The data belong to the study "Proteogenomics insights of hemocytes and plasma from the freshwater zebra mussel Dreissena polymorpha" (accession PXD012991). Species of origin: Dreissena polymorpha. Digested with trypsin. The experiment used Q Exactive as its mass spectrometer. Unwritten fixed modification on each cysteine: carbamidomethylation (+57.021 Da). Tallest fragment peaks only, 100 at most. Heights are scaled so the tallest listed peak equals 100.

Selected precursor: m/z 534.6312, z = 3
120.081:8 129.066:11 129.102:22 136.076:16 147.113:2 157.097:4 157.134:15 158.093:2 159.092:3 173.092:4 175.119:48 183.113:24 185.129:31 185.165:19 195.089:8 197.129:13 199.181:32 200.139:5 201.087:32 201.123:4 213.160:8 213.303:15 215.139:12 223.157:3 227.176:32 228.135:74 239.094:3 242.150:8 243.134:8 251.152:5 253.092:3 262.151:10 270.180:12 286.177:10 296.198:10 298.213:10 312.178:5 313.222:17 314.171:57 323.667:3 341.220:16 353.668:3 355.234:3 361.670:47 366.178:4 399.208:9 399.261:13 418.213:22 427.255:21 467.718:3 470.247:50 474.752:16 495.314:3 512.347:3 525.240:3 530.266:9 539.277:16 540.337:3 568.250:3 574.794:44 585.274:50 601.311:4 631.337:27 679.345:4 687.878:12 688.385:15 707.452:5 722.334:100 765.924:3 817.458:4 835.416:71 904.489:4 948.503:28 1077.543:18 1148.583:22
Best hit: AGVLLAEILHDASHR
Chance of being right: 99%
Runners-up: none in contention
Intensity explained: 85% | Bonds covered: 14 of 14 | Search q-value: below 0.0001
Identified fragments:
y1 175.119
y2 312.178
y3 399.208
y4 470.247
y5 585.274
y6 722.334
y6(2+) 361.670
y7 835.416
y7(2+) 418.213
y8 948.503
y8(2+) 474.752
y9 1077.543
y9(2+) 539.277
y10 1148.583
y10(2+) 574.794
y11(2+) 631.337
y12(2+) 687.878
y14(2+) 765.924
b2 129.066
b3 228.135
b4 341.220
y1-NH3 158.093
y5-NH3 568.250
y9-H2O(2+) 530.266
a3 200.139
a4 313.222
internal GV-CO 129.102
internal GV 157.097
internal LA-CO 157.134
internal AE-CO 173.092
internal LA 185.129
internal VL-CO 185.165
internal LL-CO 199.181
internal AE 201.087
internal VL 213.160
internal EI-CO 215.139
internal LH-CO 223.157
internal LL 227.176
internal EI 243.134
internal LH 251.152
internal HD 253.092
internal GVL 270.180
internal LLA 298.213
internal LAE 314.171
internal LHD 366.178
internal LLAE 427.255
y12(2+) 13C 688.385